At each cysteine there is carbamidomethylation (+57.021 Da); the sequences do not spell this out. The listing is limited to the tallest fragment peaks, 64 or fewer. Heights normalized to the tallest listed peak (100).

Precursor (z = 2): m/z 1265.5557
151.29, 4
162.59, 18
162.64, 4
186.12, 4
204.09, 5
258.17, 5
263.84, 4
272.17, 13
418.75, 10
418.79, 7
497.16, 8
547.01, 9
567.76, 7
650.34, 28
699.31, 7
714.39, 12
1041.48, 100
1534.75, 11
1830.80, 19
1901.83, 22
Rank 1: EGNPMVAGFQDDLDPDDAELEPR
P(correct): 60%
Lower-ranked matches: something unlisted (40%)
Measured neutral mass: 2529.097 Da
Peak identities:
mz,ion
272.17,y2
699.31,b7
714.39,y6
1041.48,y9

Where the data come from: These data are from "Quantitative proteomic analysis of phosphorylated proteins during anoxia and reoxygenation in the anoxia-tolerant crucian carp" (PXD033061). The biological material was derived from Carassius carassius. Experimental condition: material: brain; extract: phosphopeptides (TiO2 enrichment). enzyme=trypsin. Instrument for these spectra: Q Exactive.